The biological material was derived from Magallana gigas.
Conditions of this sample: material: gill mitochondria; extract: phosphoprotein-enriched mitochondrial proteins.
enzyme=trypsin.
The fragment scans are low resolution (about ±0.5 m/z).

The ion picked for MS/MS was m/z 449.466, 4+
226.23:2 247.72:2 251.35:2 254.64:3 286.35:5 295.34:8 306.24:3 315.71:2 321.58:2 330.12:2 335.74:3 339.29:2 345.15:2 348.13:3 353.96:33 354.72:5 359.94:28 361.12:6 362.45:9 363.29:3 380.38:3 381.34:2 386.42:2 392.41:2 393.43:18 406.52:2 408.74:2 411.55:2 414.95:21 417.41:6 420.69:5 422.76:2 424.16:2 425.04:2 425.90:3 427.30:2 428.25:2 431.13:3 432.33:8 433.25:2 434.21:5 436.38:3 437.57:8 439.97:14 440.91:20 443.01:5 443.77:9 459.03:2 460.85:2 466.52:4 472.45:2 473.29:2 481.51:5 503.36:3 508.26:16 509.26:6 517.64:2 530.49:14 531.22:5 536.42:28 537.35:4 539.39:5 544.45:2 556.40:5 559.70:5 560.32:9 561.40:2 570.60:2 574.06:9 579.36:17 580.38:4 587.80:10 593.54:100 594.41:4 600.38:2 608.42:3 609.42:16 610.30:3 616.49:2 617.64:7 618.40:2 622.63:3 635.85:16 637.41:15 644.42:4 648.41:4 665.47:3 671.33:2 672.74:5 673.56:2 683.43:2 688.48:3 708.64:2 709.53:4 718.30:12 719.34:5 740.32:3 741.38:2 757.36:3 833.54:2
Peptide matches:
1. QNHAASDTHDPIFVDK (99%)
Matched intensity: 40%; Bond coverage: 6 of 15; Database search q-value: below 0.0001; Residues the ladder does not order: Q1-A5, T8-D10, F13-K16
Explained peaks: {"b10-H2O+++ or b7-H2O++": 353.96, "y6++ or b10+++": 359.94, "y4": 508.26, "y4 isotope": 509.26, "y9++": 536.42, "b11++": 587.80, "y10++": 593.54, "b6": 609.42, "b6 isotope": 610.30, "y11++": 637.41, "y6": 718.30, "y6 isotope": 719.34}